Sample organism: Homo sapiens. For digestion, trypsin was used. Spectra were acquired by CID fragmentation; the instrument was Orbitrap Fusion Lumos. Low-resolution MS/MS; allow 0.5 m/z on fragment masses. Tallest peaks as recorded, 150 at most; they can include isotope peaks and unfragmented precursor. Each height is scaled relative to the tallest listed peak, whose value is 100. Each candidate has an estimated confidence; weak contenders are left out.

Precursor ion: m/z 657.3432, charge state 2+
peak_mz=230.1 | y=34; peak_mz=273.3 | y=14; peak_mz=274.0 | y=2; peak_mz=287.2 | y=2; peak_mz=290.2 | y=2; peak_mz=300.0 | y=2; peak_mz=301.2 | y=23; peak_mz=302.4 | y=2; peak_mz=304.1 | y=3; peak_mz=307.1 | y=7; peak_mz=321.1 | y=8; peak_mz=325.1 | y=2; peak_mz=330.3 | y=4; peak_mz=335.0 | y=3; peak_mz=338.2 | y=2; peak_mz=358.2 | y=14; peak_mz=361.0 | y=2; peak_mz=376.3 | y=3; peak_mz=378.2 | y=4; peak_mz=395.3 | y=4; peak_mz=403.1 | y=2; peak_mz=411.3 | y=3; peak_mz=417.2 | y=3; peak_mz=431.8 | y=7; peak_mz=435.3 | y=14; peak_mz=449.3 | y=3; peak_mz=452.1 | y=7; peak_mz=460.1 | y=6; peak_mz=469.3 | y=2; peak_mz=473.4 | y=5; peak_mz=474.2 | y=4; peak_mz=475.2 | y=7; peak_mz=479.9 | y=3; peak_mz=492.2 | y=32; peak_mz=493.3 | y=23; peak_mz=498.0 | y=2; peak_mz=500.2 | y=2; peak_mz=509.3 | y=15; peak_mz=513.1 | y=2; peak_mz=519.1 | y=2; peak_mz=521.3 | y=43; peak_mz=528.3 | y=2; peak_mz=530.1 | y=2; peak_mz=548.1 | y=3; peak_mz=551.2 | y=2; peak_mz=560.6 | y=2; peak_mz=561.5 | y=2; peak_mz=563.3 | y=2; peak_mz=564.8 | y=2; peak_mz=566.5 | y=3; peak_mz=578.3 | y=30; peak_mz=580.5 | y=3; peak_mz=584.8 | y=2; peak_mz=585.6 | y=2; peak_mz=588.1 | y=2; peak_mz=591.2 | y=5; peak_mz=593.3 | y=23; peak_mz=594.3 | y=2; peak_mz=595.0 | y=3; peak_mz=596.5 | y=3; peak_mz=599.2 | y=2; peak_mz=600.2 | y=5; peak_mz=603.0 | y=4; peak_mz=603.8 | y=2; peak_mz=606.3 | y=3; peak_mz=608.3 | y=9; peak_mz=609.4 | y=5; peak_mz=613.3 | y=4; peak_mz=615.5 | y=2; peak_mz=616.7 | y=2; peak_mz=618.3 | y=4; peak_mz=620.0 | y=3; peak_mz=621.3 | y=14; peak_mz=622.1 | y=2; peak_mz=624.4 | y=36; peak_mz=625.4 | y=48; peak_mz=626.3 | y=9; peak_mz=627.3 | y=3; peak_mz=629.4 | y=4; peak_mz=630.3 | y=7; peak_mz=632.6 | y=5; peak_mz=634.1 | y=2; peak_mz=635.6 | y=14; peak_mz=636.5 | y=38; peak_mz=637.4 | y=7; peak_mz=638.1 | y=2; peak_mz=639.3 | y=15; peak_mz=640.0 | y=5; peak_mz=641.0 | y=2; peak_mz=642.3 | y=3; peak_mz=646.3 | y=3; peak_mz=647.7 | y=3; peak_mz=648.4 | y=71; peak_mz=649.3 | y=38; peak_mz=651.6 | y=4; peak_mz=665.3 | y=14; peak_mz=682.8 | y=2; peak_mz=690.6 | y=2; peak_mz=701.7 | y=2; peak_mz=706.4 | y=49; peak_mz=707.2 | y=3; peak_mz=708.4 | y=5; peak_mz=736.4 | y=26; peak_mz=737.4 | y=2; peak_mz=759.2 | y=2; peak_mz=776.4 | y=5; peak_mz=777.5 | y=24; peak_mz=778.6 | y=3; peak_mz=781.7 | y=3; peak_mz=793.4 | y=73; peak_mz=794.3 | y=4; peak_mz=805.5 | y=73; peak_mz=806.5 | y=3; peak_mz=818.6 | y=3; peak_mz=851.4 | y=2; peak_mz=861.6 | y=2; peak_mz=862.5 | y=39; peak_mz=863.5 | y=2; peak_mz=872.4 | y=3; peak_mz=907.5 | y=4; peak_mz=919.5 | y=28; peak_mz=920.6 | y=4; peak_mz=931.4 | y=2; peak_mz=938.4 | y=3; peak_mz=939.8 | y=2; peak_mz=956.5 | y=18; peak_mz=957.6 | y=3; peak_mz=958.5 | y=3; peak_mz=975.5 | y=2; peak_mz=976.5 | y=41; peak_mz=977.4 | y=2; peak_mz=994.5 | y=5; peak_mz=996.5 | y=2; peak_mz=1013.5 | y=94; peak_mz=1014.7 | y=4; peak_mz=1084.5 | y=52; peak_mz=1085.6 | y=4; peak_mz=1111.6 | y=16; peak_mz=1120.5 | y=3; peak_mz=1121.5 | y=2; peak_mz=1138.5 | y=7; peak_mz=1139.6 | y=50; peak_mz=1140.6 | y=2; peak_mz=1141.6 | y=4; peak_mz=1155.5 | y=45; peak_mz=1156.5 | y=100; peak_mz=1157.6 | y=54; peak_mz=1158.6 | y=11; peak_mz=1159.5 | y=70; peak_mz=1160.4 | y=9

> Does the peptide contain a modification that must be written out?
Yep: a TMT 6/10/11-plex tag on the N-terminus.

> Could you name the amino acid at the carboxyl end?
Arginine, R.

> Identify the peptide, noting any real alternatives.
(+229.16)-AGYGAGVGGGYR, 0.99

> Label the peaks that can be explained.
273.3 a1; 301.2 b1; 321.1 y2-17; 330.3 a2; 338.2 y2; 358.2 b2; 378.2 y3-17; 395.3 y3; 509.3 y5; 521.3 b3; 578.3 b4; 608.3 y6; 621.3 a5; 648.4 prec-18(2+); 665.3 y7; 706.4 b6; 707.2 b6 isotope; 736.4 y8; 737.4 y8 isotope; 776.4 y9-17; 793.4 y9; 794.3 y9 isotope; 805.5 b7; 806.5 b7 isotope; 862.5 b8; 863.5 b8 isotope; 919.5 b9; 920.6 b9 isotope; 956.5 y10; 957.6 y10 isotope; 976.5 b10; 977.4 b10 isotope; 1013.5 y11; 1111.6 a11; 1139.6 b11; 1140.6 b11 isotope

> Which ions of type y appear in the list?
y2, y3, y5, y6, y7, y8, y9, y10 and y11.